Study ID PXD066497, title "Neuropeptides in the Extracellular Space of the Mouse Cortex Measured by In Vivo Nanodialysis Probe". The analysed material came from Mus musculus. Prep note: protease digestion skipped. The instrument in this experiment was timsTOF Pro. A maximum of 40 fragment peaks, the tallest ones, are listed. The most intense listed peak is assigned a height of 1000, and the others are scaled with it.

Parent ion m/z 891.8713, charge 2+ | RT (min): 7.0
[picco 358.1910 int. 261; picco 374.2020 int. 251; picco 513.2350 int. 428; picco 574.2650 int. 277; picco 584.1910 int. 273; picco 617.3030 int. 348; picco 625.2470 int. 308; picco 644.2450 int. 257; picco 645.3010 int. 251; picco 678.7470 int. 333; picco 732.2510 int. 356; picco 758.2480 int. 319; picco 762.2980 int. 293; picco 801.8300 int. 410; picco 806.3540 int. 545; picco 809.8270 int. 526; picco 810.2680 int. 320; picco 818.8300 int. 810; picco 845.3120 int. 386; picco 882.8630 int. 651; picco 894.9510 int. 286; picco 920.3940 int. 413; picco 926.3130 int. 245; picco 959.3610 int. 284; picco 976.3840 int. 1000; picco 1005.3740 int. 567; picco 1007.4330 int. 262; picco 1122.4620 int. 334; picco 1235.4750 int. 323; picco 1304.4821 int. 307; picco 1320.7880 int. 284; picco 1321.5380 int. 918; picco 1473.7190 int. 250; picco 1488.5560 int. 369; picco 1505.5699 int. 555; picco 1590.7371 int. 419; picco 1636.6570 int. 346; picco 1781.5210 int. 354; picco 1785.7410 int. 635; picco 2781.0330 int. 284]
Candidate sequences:
#1 ASETNGTDSNGSNSSNIQ [0.90]
Mods: none; Molecular formula: C66H107N23O35; Calculated monoisotopic mass: 1781.7300 Da; Precursor mass error: -1.1 ppm; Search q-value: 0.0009; Organism: Mus musculus
Peak identities:
[picco 358.1910 int. 261 <?>; picco 374.2020 int. 251 <y3+>; picco 513.2350 int. 428 <?>; picco 574.2650 int. 277 <?>; picco 584.1910 int. 273 <?>; picco 617.3030 int. 348 <?>; picco 625.2470 int. 308 <?>; picco 644.2450 int. 257 <b7-NH3+>; picco 645.3010 int. 251 <?>; picco 678.7470 int. 333 <?>; picco 732.2510 int. 356 <?>; picco 758.2480 int. 319 <?>; picco 762.2980 int. 293 <?>; picco 801.8300 int. 410 <?>; picco 806.3540 int. 545 <y8+>; picco 809.8270 int. 526 <?>; picco 810.2680 int. 320 <?>; picco 818.8300 int. 810 <?>; picco 845.3120 int. 386 <b9-H2O+>; picco 882.8630 int. 651 <precursor-H2O++>; picco 894.9510 int. 286 <?>; picco 920.3940 int. 413 <y9+>; picco 926.3130 int. 245 <?>; picco 959.3610 int. 284 <b10-H2O+>; picco 976.3840 int. 1000 <?>; picco 1005.3740 int. 567 <?>; picco 1007.4330 int. 262 <y10+>; picco 1122.4620 int. 334 <y11+>; picco 1235.4750 int. 323 <b13+>; picco 1304.4821 int. 307 <b14-H2O+>; picco 1320.7880 int. 284 <?>; picco 1321.5380 int. 918 <?>; picco 1473.7190 int. 250 <?>; picco 1488.5560 int. 369 <?>; picco 1505.5699 int. 555 <b16-H2O+>; picco 1590.7371 int. 419 <?>; picco 1636.6570 int. 346 <b17+>; picco 1781.5210 int. 354 <?>; picco 1785.7410 int. 635 <?>; picco 2781.0330 int. 284 <?>]